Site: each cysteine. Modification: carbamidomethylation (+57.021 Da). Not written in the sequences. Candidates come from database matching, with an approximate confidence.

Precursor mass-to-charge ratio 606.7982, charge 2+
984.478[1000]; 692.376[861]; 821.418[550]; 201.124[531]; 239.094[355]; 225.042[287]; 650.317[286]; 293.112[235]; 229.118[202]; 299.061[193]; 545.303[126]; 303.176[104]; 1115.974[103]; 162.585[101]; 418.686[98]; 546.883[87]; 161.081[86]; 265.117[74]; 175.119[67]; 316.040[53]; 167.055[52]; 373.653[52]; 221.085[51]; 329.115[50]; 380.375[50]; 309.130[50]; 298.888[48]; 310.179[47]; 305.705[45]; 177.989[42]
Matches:
#1 DIYEFIEQR (high)
Monoisotopic mass: 1211.5823 Da; Mass error: -0.3 ppm; Backbone bonds with an ion: 6 of 8; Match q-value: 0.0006; Measured neutral mass: 1211.582 Da; Order not fixed by the main ion series: D1-I2, I6-E7
Matched peaks:
984.478[1000] <y7>; 692.376[861] <y5>; 821.418[550] <y6>; 201.124[531] <a2>; 239.094[355] <?>; 225.042[287] <?>; 650.317[286] <?>; 293.112[235] <int. YE>; 229.118[202] <b2>; 299.061[193] <?>; 545.303[126] <y4>; 303.176[104] <y2>; 1115.974[103] <?>; 162.585[101] <?>; 418.686[98] <?>; 546.883[87] <?>; 161.081[86] <?>; 265.117[74] <int. YE-CO>; 175.119[67] <y1>; 316.040[53] <?>; 167.055[52] <?>; 373.653[52] <?>; 221.085[51] <?>; 329.115[50] <?>; 380.375[50] <?>; 309.130[50] <?>; 298.888[48] <?>; 310.179[47] <?>; 305.705[45] <?>; 177.989[42] <?>

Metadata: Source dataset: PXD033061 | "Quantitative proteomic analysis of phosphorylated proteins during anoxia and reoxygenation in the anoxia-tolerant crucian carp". Material from Carassius carassius was analysed. Recorded for this sample: material: brain; extract: phosphopeptides (TiO2 enrichment). Protease: trypsin. The instrument in this experiment was Q Exactive.